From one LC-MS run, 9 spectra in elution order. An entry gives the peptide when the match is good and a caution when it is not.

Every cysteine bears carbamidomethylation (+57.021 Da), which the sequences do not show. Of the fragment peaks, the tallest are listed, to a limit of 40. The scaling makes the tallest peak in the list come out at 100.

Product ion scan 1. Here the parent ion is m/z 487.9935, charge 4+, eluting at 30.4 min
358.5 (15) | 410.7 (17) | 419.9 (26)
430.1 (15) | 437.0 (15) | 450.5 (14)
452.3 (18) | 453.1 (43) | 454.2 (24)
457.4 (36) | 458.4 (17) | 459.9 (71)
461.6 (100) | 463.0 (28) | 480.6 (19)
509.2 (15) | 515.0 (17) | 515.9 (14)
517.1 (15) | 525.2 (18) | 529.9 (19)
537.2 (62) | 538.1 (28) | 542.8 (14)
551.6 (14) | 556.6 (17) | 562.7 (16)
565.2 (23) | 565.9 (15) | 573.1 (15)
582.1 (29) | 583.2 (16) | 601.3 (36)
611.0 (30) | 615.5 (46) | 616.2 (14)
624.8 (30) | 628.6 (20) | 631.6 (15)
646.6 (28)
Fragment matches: none made
Leading candidate: no confident match
Precursor neutral mass: 1947.945 Da

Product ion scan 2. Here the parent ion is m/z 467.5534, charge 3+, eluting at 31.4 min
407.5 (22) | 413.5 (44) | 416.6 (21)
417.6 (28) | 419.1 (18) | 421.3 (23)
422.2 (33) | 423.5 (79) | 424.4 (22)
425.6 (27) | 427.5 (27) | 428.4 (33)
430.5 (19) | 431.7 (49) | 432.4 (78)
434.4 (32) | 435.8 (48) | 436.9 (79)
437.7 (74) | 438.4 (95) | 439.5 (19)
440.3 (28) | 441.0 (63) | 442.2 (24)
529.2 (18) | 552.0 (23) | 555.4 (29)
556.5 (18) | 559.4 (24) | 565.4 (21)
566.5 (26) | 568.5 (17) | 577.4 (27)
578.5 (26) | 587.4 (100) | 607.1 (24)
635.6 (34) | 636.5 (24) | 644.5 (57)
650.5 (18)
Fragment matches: none made
Leading candidate: none found
Precursor neutral mass: 1399.638 Da

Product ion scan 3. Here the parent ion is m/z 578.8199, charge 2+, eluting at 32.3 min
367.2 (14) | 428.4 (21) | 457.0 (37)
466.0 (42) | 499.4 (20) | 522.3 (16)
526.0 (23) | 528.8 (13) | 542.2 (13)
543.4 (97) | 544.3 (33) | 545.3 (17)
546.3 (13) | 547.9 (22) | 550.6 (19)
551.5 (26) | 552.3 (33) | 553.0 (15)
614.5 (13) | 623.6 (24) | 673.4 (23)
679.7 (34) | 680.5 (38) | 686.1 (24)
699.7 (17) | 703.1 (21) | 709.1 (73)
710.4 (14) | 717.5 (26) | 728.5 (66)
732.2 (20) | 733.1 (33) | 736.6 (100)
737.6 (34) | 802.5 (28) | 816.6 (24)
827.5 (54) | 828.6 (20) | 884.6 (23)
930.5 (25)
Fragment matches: 466.0 y7^2+ | 522.3 y8^2+ | 673.4 y5 | 802.5 y6 | 930.5 y7
Leading candidate: IIQEEQQLR
Certainty: 0.85
Other contenders: none
Error: +0.4 ppm
Bonds covered: 4 of 8
From protein: Muscle-specific protein 300 kDa (Msp300, M9MRD1)
Residues: 8318-8326
Taxon: Drosophila melanogaster
Precursor neutral mass: 1155.625 Da

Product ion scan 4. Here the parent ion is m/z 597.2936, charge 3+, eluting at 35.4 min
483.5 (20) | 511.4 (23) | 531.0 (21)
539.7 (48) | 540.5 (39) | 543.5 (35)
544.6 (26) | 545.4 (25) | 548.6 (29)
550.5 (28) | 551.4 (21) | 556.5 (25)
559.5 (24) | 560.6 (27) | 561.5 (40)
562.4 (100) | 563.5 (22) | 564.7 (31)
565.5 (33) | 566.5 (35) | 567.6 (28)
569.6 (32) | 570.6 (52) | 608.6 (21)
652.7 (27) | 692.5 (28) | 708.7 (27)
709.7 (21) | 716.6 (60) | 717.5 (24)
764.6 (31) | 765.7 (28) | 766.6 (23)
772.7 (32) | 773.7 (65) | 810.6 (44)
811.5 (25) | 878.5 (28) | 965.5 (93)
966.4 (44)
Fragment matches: none made
Leading candidate: no peptide assigned
Precursor neutral mass: 1788.859 Da

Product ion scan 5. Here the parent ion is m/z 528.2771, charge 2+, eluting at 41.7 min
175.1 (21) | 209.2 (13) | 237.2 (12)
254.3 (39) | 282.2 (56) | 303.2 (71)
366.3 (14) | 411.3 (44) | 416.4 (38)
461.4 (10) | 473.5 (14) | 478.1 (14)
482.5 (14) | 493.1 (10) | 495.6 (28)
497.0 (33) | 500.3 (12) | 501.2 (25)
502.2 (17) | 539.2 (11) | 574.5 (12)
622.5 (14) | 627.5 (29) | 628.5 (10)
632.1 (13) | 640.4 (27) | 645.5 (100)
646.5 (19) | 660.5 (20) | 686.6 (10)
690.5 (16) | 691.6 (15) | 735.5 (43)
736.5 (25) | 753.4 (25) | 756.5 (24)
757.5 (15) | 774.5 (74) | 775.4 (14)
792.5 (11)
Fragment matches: 175.1 y1 | 254.3 a2 | 282.2 b2 | 303.2 y2 | 411.3 b3 | 416.4 y3 | 627.5 y5-H2O | 640.4 b5 | 645.5 y5 | 646.5 y5 isotope | 735.5 b6-H2O | 736.5 b6-H2O isotope | 753.4 b6 | 756.5 y6-H2O | 774.5 y6 | 775.4 y6 isotope
Leading candidate: [Gln->pyro-Glu]-QK[Acetyl]EDNIKR
Certainty: 0.80
Other contenders: none
Precursor neutral mass: 1054.540 Da

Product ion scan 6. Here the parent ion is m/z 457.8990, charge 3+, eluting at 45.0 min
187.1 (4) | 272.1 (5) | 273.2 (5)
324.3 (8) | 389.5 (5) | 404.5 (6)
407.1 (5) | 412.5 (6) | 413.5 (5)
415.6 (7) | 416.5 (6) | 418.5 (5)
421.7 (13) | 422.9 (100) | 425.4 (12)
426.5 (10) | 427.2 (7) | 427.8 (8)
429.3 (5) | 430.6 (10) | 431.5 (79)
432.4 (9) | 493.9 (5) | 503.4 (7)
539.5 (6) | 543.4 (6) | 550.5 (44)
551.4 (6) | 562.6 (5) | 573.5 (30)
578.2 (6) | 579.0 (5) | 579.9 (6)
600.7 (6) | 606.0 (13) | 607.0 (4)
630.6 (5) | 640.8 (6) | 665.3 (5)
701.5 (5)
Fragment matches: none made
Leading candidate: unidentified
Precursor neutral mass: 1370.675 Da

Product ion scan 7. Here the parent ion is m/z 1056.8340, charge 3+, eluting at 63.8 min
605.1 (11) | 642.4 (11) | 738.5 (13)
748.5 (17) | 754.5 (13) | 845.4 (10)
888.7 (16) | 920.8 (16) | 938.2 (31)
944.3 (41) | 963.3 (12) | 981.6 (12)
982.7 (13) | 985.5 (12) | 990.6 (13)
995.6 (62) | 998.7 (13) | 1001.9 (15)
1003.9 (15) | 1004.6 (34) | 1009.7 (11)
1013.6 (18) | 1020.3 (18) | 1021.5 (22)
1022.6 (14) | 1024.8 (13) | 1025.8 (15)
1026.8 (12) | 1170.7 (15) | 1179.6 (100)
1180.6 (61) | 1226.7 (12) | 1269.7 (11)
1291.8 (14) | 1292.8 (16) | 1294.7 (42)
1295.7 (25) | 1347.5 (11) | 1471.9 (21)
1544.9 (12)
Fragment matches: 738.5 y6 | 754.5 y13^2+ | 888.7 b17^2+ | 938.2 b18^2+ | 981.6 y8 | 995.6 b19^2+ | 998.7 b9 | 1170.7 b11 | 1179.6 y10 | 1180.6 y10 isotope | 1269.7 b12 | 1294.7 y11 | 1347.5 b25^2+
Leading candidate: TDKHPASNFGDVSTFGNVDPTNEYVISTR
Certainty: 0.90
Other contenders: none
Error: +0.2 ppm
Bonds covered: 10 of 28
From protein: Arginine kinase 1 (Argk1, P48610)
Residues: 96-124
Taxon: Drosophila melanogaster
Precursor neutral mass: 3167.480 Da

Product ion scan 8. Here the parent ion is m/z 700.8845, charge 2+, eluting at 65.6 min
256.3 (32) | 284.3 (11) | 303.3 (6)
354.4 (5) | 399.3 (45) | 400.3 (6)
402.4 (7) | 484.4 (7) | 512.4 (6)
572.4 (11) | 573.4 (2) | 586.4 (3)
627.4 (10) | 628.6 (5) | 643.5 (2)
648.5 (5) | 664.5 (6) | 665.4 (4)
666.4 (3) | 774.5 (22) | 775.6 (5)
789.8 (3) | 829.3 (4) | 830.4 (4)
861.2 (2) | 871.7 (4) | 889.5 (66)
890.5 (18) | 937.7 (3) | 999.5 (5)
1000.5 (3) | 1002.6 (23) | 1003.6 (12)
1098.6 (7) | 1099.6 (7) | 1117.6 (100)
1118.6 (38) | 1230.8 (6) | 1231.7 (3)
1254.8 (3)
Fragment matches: none made
Leading candidate: no peptide assigned
Precursor neutral mass: 1399.754 Da

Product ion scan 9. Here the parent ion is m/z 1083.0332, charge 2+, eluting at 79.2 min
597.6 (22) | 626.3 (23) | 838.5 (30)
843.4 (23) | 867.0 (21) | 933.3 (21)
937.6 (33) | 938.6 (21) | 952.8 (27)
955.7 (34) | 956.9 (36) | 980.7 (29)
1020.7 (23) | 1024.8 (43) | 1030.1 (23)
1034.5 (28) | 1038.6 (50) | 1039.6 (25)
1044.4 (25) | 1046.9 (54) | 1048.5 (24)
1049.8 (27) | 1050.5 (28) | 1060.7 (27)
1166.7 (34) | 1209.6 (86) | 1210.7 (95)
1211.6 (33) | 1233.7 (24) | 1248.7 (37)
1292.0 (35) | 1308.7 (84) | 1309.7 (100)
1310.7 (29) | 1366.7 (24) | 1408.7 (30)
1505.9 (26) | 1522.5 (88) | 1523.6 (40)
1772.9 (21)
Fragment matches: none made
Leading candidate: unassigned
Precursor neutral mass: 2164.052 Da

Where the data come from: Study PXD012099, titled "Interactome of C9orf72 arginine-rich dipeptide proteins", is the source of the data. Sample source (organism): Drosophila melanogaster. Sample conditions: material: brain (adult neurons); genotype: elavGS-driven polyPR (90-100 repeats) with GSTAP tag; treatment: bait: polyPR; extract: tandem affinity purification (GSTAP). The digesting enzyme was trypsin. Run on LTQ Orbitrap Velos, fragmented with CID. Fragment tolerance: 0.5 m/z.